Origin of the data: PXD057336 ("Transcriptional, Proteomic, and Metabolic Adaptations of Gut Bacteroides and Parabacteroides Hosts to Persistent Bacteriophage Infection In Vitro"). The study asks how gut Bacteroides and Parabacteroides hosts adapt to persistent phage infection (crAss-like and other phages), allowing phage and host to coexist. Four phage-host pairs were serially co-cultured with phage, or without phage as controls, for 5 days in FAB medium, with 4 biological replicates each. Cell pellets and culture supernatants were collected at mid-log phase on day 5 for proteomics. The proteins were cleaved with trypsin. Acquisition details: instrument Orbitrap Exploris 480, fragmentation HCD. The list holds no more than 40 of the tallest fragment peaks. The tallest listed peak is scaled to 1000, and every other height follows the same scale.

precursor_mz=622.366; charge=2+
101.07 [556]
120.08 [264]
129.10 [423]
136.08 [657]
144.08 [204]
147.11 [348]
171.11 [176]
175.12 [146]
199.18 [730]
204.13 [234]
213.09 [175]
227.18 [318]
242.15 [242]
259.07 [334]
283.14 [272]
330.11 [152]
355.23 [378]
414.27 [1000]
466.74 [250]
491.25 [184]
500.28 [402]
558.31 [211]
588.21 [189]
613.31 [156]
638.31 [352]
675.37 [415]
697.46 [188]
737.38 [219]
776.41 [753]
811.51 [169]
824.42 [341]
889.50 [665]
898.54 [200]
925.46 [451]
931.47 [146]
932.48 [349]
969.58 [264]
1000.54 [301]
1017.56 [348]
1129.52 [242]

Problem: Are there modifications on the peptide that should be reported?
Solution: None to report.

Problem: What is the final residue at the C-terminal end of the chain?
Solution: Lysine, i.e. K.

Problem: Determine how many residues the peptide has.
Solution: 11 residues long.

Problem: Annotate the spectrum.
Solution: 147.11 -> y1 +K, 675.37 -> y6, 776.41 -> y7 +T, 889.50 -> y8 +L, 1017.56 -> y9 +Q, 227.18 -> b2 +LL, 355.23 -> b3 +Q, 129.10 -> y1-H2O, 1000.54 -> y9-NH3, 500.28 -> y9-H2O^2, 199.18 -> a2, 101.07 -> imm(Q)

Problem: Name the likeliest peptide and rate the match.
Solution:
1. LLQLTGETLQK	0.99
Apparently also in the isolation window: IGM[Oxidation]TSVFSAEGK (2+), giving 171.11 -> b2, 204.13 -> y2, 491.25 -> y5, 638.31 -> y6, 737.38 -> y7, 824.42 -> y8, 925.46 -> y9, 1129.52 -> y11